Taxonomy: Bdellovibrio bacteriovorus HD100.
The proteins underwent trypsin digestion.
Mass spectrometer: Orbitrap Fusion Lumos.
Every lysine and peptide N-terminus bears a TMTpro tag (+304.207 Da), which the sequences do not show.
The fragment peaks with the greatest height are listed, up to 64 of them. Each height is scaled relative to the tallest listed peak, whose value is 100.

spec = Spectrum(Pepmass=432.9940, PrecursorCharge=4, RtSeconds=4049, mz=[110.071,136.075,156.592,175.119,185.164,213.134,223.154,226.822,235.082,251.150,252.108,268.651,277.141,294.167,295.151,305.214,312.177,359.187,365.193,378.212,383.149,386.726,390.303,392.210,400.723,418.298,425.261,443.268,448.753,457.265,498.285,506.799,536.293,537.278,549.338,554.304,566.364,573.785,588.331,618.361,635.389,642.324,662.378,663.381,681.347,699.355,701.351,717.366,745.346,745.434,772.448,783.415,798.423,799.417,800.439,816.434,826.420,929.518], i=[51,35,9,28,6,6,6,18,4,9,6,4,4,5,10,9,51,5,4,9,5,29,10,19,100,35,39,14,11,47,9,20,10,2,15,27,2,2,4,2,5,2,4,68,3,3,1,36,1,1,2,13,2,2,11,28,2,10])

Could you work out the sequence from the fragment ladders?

With a charge of 4+, the precursor at m/z 432.9940 amounts to 1727.947 Da as a neutral molecule.

y ions, from the C-terminus, starting at water plus a proton (19.018):
y1 175.119: +156.101 = R
y2 312.177: +137.058 = H
y3 425.261: +113.084 = L/I
y4 554.304: +129.043 = E
y5 717.366: +163.062 = Y
y6 816.434: +99.068 = V
y7 929.518: +113.084 = L/I
Remainder from the last y ion to MH+: 799.44 = a gap of unknown composition

Here is the b series, read from the N-terminus and starting from a proton (1.007):
b1 418.298: +417.291 = L/I with the terminal +304.21
b2 549.338: +131.040 = M
b3 663.381: +114.043 = N
b4 800.439: +137.058 = H

The matched sequence, IMNHLVYELHR, has a theoretical mass of 1727.947 Da. Note that the steps do not separate L from I.

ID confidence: very high, 99%
Matched peaks: 110.07 = imm(H); 136.08 = imm(Y); 156.59 = y2²⁺; 175.12 = y1; 213.13 = y3²⁺; 223.15 = internal HL-CO; 251.15 = internal HL; 252.11 = internal NH; 268.65 = y4-H2O²⁺; 294.17 = y2-H2O; 295.15 = y2-NH3; 305.21 = cleaved tag; 312.18 = y2; 359.19 = y5²⁺; 365.19 = internal NHL; 383.15 = internal MNH; 390.30 = a1; 392.21 = b4-NH3²⁺; 400.72 = b4²⁺; 418.30 = b1; 425.26 = y3; 448.75 = b5-NH3²⁺; 457.27 = b5²⁺; 498.29 = b6-NH3²⁺; 506.80 = b6²⁺; 536.29 = y4-H2O; 537.28 = y4-NH3; 549.34 = b2; 554.30 = y4; 588.33 = b7²⁺; 635.39 = a3; 663.38 = b3; 699.36 = y5-H2O; 717.37 = y5; 772.45 = a4; 783.42 = b4-NH3; 798.42 = y6-H2O; 800.44 = b4; 816.43 = y6; 929.52 = y7